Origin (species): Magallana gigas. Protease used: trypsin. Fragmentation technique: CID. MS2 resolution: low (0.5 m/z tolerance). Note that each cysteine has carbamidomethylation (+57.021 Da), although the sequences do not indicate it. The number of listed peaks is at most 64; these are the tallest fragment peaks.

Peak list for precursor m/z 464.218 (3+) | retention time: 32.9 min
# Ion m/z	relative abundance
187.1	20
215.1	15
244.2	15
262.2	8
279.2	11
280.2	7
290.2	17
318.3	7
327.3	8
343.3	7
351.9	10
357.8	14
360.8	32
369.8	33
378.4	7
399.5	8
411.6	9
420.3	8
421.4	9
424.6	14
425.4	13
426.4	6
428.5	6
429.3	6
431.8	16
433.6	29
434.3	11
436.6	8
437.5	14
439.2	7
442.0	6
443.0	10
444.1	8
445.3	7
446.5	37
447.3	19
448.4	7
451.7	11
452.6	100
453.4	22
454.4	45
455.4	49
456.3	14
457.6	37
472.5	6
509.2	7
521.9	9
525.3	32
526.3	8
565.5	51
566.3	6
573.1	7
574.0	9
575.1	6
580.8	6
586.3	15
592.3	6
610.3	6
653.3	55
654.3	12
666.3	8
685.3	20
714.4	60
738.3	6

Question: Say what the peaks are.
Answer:
m/z 327.3: y5++
m/z 360.8: b6-H2O++
m/z 369.8: b6++
m/z 421.4: y10+++
m/z 433.6: b7++
m/z 442.0: y7++
m/z 454.4: y3+
m/z 509.2: b4+
m/z 525.3: y4+
m/z 526.3: y4+ 13C
m/z 592.3: b5-H2O+
m/z 610.3: b5+
m/z 653.3: y5+
m/z 654.3: y5+ 13C
m/z 738.3: b6+

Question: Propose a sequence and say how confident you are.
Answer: EHLETQQACFK (high)

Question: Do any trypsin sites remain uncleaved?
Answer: Count: 0.